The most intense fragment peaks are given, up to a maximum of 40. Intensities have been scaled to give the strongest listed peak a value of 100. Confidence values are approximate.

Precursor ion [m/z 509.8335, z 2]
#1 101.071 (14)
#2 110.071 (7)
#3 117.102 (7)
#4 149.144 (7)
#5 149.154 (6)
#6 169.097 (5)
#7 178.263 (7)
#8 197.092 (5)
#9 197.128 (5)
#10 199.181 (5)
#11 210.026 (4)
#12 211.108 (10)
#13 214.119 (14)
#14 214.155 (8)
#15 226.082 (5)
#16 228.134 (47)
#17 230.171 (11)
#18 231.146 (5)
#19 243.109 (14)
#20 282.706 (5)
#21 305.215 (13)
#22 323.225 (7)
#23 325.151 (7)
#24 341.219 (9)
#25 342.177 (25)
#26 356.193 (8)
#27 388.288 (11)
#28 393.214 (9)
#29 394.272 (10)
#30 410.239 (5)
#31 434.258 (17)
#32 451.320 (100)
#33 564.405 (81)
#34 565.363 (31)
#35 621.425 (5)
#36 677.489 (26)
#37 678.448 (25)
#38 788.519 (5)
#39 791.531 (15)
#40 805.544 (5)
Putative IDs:
  QVAGVIK[TMTpro]	95%
Modified residues: a TMTpro tag on K7 | Calculated monoisotopic mass: 1017.6507 Da | Precursor mass error: +1.7 ppm | Explained intensity: 49% | Cleavages seen: 4 of 6 | Protein match: Microsomal triglyceride transfer protein large subunit (Mttp, O08601) | Taxon: Mus musculus
Fragment assignments: 451.32: y1 | 564.41: y2 | 791.53: y5 | 228.13: b2 | 356.19: b4 | 211.11: b2-NH3 | 101.07: a1 | 341.22: internal-AGVI | 305.22: tag ion

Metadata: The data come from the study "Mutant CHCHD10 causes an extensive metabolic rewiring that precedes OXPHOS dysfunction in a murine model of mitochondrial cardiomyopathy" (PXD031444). The sample was taken from Mus musculus. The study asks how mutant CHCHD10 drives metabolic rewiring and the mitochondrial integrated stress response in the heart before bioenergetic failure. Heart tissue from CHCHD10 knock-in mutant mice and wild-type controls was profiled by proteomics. Sample conditions: material: heart. Digestion protease: trypsin. Instrument used: Orbitrap Fusion Lumos. Fragmentation used: HCD.